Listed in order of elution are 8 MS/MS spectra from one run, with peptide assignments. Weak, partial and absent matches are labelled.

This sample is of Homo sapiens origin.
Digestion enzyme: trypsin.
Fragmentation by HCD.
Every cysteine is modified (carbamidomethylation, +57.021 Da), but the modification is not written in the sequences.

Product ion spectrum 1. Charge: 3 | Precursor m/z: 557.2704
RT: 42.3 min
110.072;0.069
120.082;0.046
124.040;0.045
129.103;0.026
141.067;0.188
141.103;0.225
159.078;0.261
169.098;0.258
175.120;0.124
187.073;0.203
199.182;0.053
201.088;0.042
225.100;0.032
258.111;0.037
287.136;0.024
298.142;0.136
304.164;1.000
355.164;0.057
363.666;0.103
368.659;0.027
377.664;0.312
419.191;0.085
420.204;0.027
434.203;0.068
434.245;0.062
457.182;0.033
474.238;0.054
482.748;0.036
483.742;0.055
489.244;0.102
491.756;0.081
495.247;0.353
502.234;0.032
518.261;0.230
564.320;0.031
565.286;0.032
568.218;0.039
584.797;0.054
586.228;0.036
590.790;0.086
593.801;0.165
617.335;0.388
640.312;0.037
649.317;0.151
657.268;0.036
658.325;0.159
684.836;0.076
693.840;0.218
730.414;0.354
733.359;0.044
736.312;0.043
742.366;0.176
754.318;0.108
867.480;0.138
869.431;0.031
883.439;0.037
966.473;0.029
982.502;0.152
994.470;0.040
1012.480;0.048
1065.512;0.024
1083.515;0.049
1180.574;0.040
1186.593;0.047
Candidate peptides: {"GEPAEGFN[Deamidated]HLVVDER": "99%"}
Formula: C72H108N20O26
Matched intensity: 75%
Organism: Homo sapiens
Order taken from the database: G1-E2
Fragment matches:
175.120,y1
304.164,y2
419.191,y3
518.261,y4
617.335,y5
730.414,y6
867.480,y7
434.245,y7(2+)
982.502,y8
491.756,y8(2+)
565.286,y9(2+)
1186.593,y10
593.801,y10(2+)
658.325,y11(2+)
693.840,y12(2+)
742.366,y13(2+)
495.247,y13(3+)
187.073,b2
355.164,b4
287.136,y2-NH3
482.748,y8-H2O(2+)
584.797,y10-H2O(2+)
649.317,y11-H2O(2+)
684.836,y12-H2O(2+)
733.359,y13-H2O(2+)
159.078,a2
141.103,int. PA-CO
169.098,int. PA
201.088,int. AE
258.111,int. AEG
298.142,int. EPA
502.234,int. PAEGF
110.072,imm. H
120.082,imm. F

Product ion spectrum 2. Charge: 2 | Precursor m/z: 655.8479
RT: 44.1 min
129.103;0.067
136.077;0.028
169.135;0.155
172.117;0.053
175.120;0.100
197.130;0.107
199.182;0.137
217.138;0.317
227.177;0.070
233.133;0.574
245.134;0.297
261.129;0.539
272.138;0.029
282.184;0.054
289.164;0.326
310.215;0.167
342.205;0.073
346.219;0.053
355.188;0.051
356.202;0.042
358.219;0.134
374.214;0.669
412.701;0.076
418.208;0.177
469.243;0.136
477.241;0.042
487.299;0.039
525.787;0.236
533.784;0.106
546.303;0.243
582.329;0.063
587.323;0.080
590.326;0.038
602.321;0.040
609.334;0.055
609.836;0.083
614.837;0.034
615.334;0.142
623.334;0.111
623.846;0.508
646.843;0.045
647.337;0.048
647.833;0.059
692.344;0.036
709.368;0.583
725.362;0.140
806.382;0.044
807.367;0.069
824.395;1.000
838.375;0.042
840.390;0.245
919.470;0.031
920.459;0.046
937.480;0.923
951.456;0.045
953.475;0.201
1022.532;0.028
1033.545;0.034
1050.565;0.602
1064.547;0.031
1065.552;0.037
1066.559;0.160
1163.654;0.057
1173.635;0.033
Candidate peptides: {"M[Oxidation]LLIDYKENR": "99%"}
Formula: C57H95N15O18S
Matched intensity: 75%
Organism: Homo sapiens
Order taken from the database: none
Fragment matches:
175.120,y1
289.164,y2
418.208,y3
546.303,y4
709.368,y5
355.188,y5(2+)
824.395,y6
412.701,y6(2+)
937.480,y7
469.243,y7(2+)
1050.565,y8
525.787,y8(2+)
1163.654,y9
582.329,y9(2+)
261.129,b2
374.214,b3
487.299,b4
602.321,b5
1022.532,b8
272.138,y2-NH3
692.344,y5-NH3
806.382,y6-H2O
807.367,y6-NH3
919.470,y7-H2O
920.459,y7-NH3
1033.545,y8-NH3
197.130,b2-CH4SO
310.215,b3-CH4SO
356.202,b3-H2O
233.133,a2
346.219,a3
623.846,precursor-CH4SO(2+)
646.843,precursor-H2O(2+)
647.337,precursor-NH3(2+)
199.182,int. LL-CO
227.177,int. LL
342.205,int. LID
136.077,imm. Y
647.833,precursor-NH3(2+) M+1

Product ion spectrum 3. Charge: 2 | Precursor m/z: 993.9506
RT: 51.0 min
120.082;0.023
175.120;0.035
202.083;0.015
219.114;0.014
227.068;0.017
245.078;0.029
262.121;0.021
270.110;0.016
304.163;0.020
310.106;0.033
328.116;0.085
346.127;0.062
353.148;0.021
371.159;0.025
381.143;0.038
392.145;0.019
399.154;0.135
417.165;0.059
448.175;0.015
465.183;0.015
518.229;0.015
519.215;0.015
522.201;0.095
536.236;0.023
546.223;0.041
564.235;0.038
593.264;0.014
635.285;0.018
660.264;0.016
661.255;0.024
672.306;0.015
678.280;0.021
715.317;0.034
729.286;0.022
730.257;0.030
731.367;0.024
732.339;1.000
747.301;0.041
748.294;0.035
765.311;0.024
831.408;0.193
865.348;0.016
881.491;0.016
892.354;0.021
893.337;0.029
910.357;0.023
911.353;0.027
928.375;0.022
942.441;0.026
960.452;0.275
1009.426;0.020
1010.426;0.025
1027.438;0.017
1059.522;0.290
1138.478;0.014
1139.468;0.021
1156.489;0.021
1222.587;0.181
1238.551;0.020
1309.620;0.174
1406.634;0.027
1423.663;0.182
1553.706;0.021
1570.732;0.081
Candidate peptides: {"EDTAFNSYVEVPIGCER[Deamidated]": "99%"}
Formula: C85H127N21O32S
Matched intensity: 88%
Organism: Homo sapiens
Order taken from the database: E1-D2, C15-R17
Fragment matches:
465.183,y3
522.201,y4
635.285,y5
732.339,y6
831.408,y7
960.452,y8
1059.522,y9
1222.587,y10
1309.620,y11
1423.663,y12
1570.732,y13
245.078,b2
346.127,b3
417.165,b4
564.235,b5
678.280,b6
765.311,b7
928.375,b8
1027.438,b9
1156.489,b10
715.317,y6-NH3
942.441,y8-H2O
1406.634,y12-NH3
1553.706,y13-NH3
227.068,b2-H2O
328.116,b3-H2O
399.154,b4-H2O
546.223,b5-H2O
660.264,b6-H2O
661.255,b6-NH3
747.301,b7-H2O
910.357,b8-H2O
911.353,b8-NH3
1009.426,b9-H2O
1010.426,b9-NH3
1138.478,b10-H2O
1139.468,b10-NH3
536.236,a5
202.083,int. NS
219.114,int. AF
262.121,int. FN
120.082,imm. F

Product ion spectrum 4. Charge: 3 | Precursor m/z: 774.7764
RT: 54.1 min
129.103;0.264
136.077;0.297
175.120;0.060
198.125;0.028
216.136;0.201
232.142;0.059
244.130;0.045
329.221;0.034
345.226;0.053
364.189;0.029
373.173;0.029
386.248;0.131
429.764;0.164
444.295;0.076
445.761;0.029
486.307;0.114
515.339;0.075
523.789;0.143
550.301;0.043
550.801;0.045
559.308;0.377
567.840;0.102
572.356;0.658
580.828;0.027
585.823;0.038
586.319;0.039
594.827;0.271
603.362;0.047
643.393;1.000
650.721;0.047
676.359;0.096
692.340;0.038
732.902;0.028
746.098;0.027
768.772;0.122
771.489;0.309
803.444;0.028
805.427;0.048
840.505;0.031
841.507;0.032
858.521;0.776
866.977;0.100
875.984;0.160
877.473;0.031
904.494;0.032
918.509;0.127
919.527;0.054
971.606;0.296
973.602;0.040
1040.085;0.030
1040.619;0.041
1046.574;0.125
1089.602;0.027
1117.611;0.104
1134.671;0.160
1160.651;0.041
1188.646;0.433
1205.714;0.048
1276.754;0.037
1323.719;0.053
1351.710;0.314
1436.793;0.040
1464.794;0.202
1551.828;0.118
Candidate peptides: {"SGVEYRLLQAAYLSKAGAVLGR": "99%"}
Formula: C104H172N30O30
Matched intensity: 91%
Organism: Homo sapiens
Order taken from the database: S1-V3, Y5-R6
Fragment matches:
175.120,y1
232.142,y2
345.226,y3
444.295,y4
572.356,y6
643.393,y7
771.489,y8
386.248,y8(2+)
858.521,y9
429.764,y9(2+)
971.606,y10
486.307,y10(2+)
1134.671,y11
567.840,y11(2+)
1205.714,y12
603.362,y12(2+)
1276.754,y13
244.130,b3
373.173,b4
692.340,b6
805.427,b7
918.509,b8
1046.574,b9
523.789,b9(2+)
1117.611,b10
559.308,b10(2+)
1188.646,b11
594.827,b11(2+)
1351.710,b12
676.359,b12(2+)
1464.794,b13
732.902,b13(2+)
1551.828,b14
875.984,b16(2+)
904.494,b17(2+)
840.505,y9-H2O
550.301,b10-H2O(2+)
585.823,b11-H2O(2+)
586.319,b11-NH3(2+)
866.977,b16-H2O(2+)
216.136,a3
1160.651,a11
1323.719,a12
1436.793,a13
768.772,precursor-H2O(3+)
329.221,int. LSK
364.189,int. YLS
136.077,imm. Y
550.801,b10-H2O(2+) M+1
841.507,y9-H2O M+1

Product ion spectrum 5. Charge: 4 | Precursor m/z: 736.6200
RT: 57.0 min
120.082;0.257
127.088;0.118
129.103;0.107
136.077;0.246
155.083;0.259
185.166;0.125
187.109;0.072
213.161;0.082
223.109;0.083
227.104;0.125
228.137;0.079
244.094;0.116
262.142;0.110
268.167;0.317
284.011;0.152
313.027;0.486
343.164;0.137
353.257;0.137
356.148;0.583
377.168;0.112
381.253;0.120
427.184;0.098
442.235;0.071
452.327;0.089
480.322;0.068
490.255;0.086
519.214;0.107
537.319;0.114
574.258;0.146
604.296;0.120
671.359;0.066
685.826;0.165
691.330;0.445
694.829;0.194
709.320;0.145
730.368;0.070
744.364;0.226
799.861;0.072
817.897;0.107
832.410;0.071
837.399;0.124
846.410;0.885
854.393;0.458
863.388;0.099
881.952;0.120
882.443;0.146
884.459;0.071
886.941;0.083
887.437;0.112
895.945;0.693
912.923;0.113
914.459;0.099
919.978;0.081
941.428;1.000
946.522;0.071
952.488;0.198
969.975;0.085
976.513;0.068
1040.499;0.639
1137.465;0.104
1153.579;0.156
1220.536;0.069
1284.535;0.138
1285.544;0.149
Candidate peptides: {"KEHYLSGVNESGSVFGVIVSYSNLDDK": "99%"}
Formula: C130H199N33O45
Matched intensity: 60%
Organism: Homo sapiens
Order taken from the database: K1-L5, S6-S13, D26-K27
Fragment matches:
262.142,y2
377.168,y3
490.255,y4
604.296,y5
691.330,y6
854.393,y7
941.428,y8
1040.499,y9
1153.579,y10
671.359,b5
694.829,b13(2+)
744.364,b14(2+)
817.897,b15(2+)
846.410,b16(2+)
895.945,b17(2+)
952.488,b18(2+)
129.103,y1-H2O
685.826,b13-H2O(2+)
837.399,b16-H2O(2+)
886.941,b17-H2O(2+)
887.437,b17-NH3(2+)
185.166,int. VI-CO
187.109,int. SV
213.161,int. VI
228.137,int. NL
244.094,int. NE
343.164,int. VNE
120.082,imm. F
136.077,imm. Y

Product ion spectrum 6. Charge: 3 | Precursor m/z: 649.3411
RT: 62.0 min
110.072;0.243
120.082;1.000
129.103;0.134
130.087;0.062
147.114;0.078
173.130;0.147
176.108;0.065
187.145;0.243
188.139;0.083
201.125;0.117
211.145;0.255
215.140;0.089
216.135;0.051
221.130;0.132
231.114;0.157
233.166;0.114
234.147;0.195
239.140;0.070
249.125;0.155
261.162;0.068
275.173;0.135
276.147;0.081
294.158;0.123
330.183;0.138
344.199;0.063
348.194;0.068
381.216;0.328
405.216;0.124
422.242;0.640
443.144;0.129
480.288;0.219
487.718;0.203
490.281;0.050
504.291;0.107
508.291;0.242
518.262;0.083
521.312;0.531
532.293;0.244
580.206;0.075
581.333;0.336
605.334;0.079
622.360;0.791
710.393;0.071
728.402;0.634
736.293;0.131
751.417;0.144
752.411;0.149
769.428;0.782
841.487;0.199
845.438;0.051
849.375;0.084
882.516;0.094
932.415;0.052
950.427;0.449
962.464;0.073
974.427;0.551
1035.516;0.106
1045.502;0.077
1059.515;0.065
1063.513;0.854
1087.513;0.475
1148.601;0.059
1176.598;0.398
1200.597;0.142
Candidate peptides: {"[Acetyl]-TLGVHPDDDLLFTVFSK": "99%"}
Formula: C90H136N20O28
Matched intensity: 41%
Organism: Homo sapiens
Order taken from the database: T1-L2, G3-L10
Fragment matches:
147.114,y1
234.147,y2
381.216,y3
480.288,y4
581.333,y5
728.402,y6
841.487,y7
845.438,y15(2+)
129.103,y1-H2O
130.087,y1-NH3
216.135,y2-H2O
710.393,y6-H2O
239.140,b2-H2O
532.293,b5-H2O
974.427,b9-H2O
487.718,b9-H2O(2+)
1087.513,b10-H2O
1200.597,b11-H2O
294.158,int. GVH
330.183,int. FTV-H2O
348.194,int. FTV
443.144,int. PDDD
110.072,imm. H
120.082,imm. F

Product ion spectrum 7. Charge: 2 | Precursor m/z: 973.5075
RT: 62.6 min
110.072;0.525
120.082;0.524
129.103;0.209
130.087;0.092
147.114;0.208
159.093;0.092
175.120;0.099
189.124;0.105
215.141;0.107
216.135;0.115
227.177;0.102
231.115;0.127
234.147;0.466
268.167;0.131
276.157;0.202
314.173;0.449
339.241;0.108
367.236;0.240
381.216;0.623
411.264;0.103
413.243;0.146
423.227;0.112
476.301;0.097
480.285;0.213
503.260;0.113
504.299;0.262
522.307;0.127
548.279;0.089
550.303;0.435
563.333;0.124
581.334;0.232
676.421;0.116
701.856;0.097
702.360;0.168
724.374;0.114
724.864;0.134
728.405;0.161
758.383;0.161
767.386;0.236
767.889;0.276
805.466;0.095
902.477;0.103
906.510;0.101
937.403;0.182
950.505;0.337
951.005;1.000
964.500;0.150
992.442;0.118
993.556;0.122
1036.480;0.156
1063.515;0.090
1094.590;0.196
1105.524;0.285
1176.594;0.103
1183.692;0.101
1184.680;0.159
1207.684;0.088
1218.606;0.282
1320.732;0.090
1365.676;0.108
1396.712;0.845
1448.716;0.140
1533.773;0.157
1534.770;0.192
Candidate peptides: {"[Acetyl]-TLGVHPDDDLLFTVFSK": "99%"}
Formula: C90H136N20O28
Matched intensity: 58%
Organism: Homo sapiens
Order taken from the database: T1-G3, P6-D9
Fragment matches:
147.114,y1
234.147,y2
381.216,y3
480.285,y4
581.334,y5
728.405,y6
1396.712,y12
1533.773,y13
767.386,y13(2+)
314.173,b3
413.243,b4
550.303,b5
992.442,b9
1105.524,b10
1218.606,b11
1365.676,b12
129.103,y1-H2O
130.087,y1-NH3
216.135,y2-H2O
758.383,y13-H2O(2+)
1448.716,b13-H2O
724.864,b13-H2O(2+)
522.307,a5
964.500,precursor-H2O(2+)
227.177,int. LL
110.072,imm. H
120.082,imm. F
767.889,y13(2+) M+1
1534.770,y13 M+1

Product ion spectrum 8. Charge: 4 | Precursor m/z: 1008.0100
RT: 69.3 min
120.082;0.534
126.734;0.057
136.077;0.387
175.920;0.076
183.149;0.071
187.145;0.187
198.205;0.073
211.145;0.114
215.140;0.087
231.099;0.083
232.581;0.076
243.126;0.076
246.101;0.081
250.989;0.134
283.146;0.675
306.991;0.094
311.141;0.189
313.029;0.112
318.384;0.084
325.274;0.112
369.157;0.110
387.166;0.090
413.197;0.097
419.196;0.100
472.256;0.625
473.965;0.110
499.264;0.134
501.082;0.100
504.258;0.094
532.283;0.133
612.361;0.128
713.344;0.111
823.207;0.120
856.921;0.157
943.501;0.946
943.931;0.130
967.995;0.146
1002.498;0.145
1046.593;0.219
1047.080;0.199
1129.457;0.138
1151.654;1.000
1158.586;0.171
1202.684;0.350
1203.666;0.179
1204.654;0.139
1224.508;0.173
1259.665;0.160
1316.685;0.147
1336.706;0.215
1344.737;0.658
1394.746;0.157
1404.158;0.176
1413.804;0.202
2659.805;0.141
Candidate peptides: {"FYTEDGN[Deamidated]WDLVGNNTPIFFIRDPILFPSFIHSQK": "45%", "FYTEDGNWDLVGN[Deamidated]NTPIFFIRDPILFPSFIHSQK": "5%"}
These differ only in where the modification sits.
Fragment matches (best match):
499.264,y4
612.361,y5
943.501,y8
472.256,y8(2+)
1203.666,y10
1413.804,y12
1046.593,y17(2+)
1151.654,y19(2+)
1344.737,y23(2+)
311.141,b2
1224.508,b10-H2O
283.146,a2
183.149,int. PI-CO
211.145,int. PI
231.099,int. TE
387.166,int. GNNT
120.082,imm. F
136.077,imm. Y